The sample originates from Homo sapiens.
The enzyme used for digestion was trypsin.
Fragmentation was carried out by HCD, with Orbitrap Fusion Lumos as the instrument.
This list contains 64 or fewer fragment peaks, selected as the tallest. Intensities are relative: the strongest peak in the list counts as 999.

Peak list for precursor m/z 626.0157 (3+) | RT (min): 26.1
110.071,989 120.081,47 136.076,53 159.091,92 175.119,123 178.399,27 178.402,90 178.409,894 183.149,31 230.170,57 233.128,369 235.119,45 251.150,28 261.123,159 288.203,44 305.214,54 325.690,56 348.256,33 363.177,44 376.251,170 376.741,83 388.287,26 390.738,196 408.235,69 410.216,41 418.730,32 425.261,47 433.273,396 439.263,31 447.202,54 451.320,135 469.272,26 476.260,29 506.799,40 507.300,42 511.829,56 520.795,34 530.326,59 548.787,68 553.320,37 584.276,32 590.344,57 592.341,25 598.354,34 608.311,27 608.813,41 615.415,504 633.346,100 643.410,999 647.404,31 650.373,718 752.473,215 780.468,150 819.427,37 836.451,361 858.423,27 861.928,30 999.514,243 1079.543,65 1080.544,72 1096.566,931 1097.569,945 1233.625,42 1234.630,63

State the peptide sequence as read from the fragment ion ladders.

For the precursor at m/z 626.0157 in charge state 3+, the neutral mass is 1875.025 Da.

The y series is read from the C-terminus and starts from water plus a proton (19.018):
y1 175.119: +156.101 = R
y2 288.203: +113.084 = L/I
y3 425.261: +137.058 = H
y4 553.320: +128.059 = Q
y5 650.373: +97.053 = P
y6 836.451: +186.078 = W
y7 999.514: +163.063 = Y
y8 1096.566: +97.052 = P
y9 1233.625: +137.059 = H
Remaining mass between the last y ion and MH+: 642.41 = a gap that this step does not resolve

Here is the b series, read from the N-terminus and starting from a proton (1.007):
b1 376.251: +375.244 = A with the terminal +304.21
b2 433.273: +57.022 = G
b3 530.326: +97.053 = P
b4 643.410: +113.084 = L/I
b5 780.468: +137.058 = H

The peptide (tmtpro)-AGPLHPYWPQHLR is the match, with a theoretical mass of 1875.023 Da. Caveat: nothing in these steps tells L from I.

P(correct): 99%
Assigned peaks:
  110.071 imm(H)
  136.076 imm(Y)
  159.091 imm(W)
  175.119 y1
  233.128 int. PY-CO
  235.119 int. HP
  251.150 int. LH
  261.123 int. PY
  288.203 y2
  305.214 cleaved tag
  325.690 y5²⁺
  348.256 a1
  363.177 int. PQH
  376.251 b1
  390.738 b5²⁺
  408.235 y3-NH3
  410.216 y6-NH3²⁺
  418.730 y6²⁺
  425.261 y3
  433.273 b2
  439.263 b6²⁺
  447.202 int. PYW
  476.260 int. PQHL
  520.795 b7²⁺
  530.326 b3
  548.787 y8²⁺
  553.320 y4
  615.415 a4
  633.346 y5-NH3
  643.410 b4
  650.373 y5
  752.473 a5
  780.468 b5
  819.427 y6-NH3
  836.451 y6
  999.514 y7
  1079.543 y8-NH3
  1080.544 y8-NH3 isotope
  1096.566 y8
  1097.569 y8 isotope
  1233.625 y9
  1234.630 y9 isotope